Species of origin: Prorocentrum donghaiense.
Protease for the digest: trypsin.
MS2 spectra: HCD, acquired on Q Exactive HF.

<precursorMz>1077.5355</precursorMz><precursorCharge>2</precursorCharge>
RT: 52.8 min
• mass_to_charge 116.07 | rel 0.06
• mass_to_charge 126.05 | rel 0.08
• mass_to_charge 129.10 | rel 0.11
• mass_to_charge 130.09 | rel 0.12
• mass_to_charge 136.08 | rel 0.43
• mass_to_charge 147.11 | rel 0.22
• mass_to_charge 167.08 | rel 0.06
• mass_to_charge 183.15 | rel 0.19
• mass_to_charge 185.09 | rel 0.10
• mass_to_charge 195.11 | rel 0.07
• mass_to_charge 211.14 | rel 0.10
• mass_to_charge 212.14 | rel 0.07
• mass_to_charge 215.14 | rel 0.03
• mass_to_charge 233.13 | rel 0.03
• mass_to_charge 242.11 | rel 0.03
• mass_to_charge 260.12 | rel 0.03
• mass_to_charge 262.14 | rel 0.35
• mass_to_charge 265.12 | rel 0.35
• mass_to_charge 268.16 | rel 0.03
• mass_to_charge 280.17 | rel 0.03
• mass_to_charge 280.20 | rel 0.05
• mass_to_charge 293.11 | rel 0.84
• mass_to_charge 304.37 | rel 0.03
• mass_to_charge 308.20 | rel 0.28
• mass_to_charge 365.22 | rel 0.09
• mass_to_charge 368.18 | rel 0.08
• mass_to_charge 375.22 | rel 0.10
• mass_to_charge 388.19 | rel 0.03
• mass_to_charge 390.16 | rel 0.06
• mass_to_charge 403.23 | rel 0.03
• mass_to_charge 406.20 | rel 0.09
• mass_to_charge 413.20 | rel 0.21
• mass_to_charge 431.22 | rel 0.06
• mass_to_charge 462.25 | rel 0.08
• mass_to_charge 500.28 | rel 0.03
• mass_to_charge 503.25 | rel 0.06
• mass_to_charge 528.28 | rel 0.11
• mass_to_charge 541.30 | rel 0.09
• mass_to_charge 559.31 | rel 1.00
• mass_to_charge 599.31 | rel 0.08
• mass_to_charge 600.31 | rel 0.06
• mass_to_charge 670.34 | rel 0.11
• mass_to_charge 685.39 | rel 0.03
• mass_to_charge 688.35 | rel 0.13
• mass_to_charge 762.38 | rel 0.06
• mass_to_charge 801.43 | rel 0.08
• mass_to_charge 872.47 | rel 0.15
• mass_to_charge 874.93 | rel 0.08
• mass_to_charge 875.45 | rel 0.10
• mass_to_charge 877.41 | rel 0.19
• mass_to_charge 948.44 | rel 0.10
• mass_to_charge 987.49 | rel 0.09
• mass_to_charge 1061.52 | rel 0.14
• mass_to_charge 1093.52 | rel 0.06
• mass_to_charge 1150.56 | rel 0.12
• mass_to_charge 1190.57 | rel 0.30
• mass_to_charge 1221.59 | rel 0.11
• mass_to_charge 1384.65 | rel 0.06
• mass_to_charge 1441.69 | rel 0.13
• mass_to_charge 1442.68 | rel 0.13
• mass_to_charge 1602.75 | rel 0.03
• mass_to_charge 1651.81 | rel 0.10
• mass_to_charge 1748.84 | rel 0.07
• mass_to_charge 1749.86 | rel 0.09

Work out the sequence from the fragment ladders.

Precursor record: m/z 1077.5355 | charge 2+ | neutral mass 2153.056 Da.

y series, C-terminal end first, starting from the mass of water plus a proton (19.018):
y1 147.11: +128.09 = K
y2 262.14: +115.03 = D
y3 375.22: +113.08 = L/I
y4 462.25: +87.03 = S
y5 559.31: +97.06 = P
y6 688.35: +129.04 = E
y7 801.43: +113.08 = L/I
y8 872.47: +71.04 = A
y9 987.49: +115.02 = D
y10 1150.56: +163.07 = Y
y11 1221.59: +71.03 = A
y12 1384.65: +163.06 = Y
y13 1441.69: +57.04 = G
y15 1651.81: +210.12 = possibly L/I + P
Whole peptide (MH+) minus the last y ion: 502.25 = an open gap

Beginning at a proton (1.007), read the b ions from the N-terminus:
b2 293.11: +292.10 = possibly E + Y
b3 406.20: +113.09 = L/I
b4 503.25: +97.05 = P
b5 600.31: +97.06 = P

From b 600.31, y 1441.69 and the neutral mass: 113.07 = L/I

So far the sequence reads {292.10}LPPLGYAYDALEPSLDK, with masses in place of the unread parts. Each L may be isoleucine.

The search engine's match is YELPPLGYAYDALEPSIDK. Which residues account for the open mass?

YE weighs 292.106, for the gap of 292.10.
Peptide mass: 2153.057 Da (calculated).

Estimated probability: 0.99
Marked peaks: 129.10 y_1-H2O | 130.09 y_1-NH3 | 136.08 immonium Y | 147.11 y_1 | 167.08 internal PS-H2O | 183.15 internal LP-CO | 185.09 internal PS | 195.11 internal PP | 211.14 internal LP | 262.14 y_2 | 265.12 a_2 | 268.16 internal PLG | 293.11 b_2 | 308.20 internal LPP | 365.22 internal PPLG | 375.22 y_3 | 388.19 b_3-H2O | 406.20 b_3 | 413.20 internal PSID | 462.25 y_4 | 503.25 b_4 | 528.28 internal PPLGY | 541.30 y_5-H2O | 559.31 y_5 | 599.31 internal PPLGYA | 600.31 b_5 | 670.34 y_6-H2O | 688.35 y_6 | 801.43 y_7 | 872.47 y_8 | 874.93 y_16++ | 987.49 y_9 | 1150.56 y_10 | 1221.59 y_11 | 1384.65 y_12 | 1441.69 y_13 | 1442.68 y_13 M+1 | 1651.81 y_15 | 1748.84 y_16 | 1749.86 y_16 M+1